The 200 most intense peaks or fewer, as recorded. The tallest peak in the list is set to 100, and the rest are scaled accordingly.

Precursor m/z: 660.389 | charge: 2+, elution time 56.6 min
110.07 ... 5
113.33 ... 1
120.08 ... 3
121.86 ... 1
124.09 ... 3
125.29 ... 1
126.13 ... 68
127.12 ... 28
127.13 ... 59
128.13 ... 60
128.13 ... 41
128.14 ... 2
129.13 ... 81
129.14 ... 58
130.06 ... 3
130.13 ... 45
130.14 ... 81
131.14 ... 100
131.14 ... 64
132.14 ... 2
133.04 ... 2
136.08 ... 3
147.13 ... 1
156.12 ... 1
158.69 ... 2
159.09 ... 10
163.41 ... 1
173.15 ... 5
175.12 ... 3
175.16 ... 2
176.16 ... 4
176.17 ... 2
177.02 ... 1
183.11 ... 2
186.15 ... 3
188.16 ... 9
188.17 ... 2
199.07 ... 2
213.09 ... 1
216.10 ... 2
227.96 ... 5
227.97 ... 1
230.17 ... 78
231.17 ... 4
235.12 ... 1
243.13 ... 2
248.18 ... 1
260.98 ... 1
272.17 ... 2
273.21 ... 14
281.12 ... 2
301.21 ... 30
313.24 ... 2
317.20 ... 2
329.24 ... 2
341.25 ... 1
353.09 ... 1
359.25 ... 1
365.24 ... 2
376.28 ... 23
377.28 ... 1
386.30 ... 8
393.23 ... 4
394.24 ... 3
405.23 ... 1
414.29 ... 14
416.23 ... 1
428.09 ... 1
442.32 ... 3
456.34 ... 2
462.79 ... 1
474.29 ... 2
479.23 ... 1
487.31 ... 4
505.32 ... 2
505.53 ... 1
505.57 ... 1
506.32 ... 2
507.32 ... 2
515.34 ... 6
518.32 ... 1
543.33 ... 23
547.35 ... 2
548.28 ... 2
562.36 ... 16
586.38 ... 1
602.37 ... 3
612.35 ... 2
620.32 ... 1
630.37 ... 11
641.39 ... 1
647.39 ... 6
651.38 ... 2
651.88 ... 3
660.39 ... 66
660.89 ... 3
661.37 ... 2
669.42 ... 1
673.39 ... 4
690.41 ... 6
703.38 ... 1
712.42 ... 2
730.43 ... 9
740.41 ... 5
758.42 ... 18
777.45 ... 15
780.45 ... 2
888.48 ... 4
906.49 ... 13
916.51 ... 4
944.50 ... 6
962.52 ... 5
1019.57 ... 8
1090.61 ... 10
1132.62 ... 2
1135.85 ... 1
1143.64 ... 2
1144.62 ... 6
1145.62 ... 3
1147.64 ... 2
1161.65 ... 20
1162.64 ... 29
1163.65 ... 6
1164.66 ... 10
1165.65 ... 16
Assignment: [TMT6plex]-AIESQWK[TMT6plex] (0.99)
Modifications: a TMT 6/10/11-plex tag on the N-terminus and a TMT 6/10/11-plex tag on K7 | Theoretical neutral mass: 1318.7651 Da | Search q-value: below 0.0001 | Measured neutral mass: 1318.763 Da
What each peak is: [(126.13, "reporter ion"), (127.12, "reporter ion"), (127.13, "reporter ion"), (128.13, "reporter ion"), (128.13, "reporter ion"), (128.14, "reporter ion"), (129.13, "reporter ion"), (129.14, "reporter ion"), (130.13, "reporter ion"), (130.14, "reporter ion"), (131.14, "reporter ion"), (131.14, "reporter ion"), (132.14, "reporter ion 13C"), (159.09, "imm W"), (216.10, "internal SQ"), (230.17, "intact tag"), (231.17, "intact tag 13C"), (243.13, "internal IE"), (273.21, "a1"), (301.21, "b1"), (359.25, "y1-NH3"), (376.28, "y1"), (377.28, "y1 13C"), (386.30, "a2"), (414.29, "b2"), (515.34, "a3"), (543.33, "b3"), (562.36, "y2"), (602.37, "a4"), (612.35, "b4-H2O"), (630.37, "b4"), (651.38, "parent-H2O 2+"), (651.88, "parent-NH3 2+"), (660.39, "parent 2+"), (660.89, "parent 2+ 13C"), (673.39, "y3-NH3"), (690.41, "y3"), (730.43, "a5"), (740.41, "b5-H2O"), (758.42, "b5"), (777.45, "y4"), (888.48, "y5-H2O"), (906.49, "y5"), (916.51, "a6"), (944.50, "b6"), (1019.57, "y6")]

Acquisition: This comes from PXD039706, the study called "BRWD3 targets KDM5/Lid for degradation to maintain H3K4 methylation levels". In terms of species, the sample is from Drosophila melanogaster. Sample conditions: material: embryos; time: 18-24 h after egg laying; extract: anti-HA immunoprecipitation; mixed conditions: BRWD3-HA IP and Oregon-R control IP, 3 replicates each. The proteins underwent trypsin digestion. The spectra come from Orbitrap Fusion, and fragmentation was by HCD.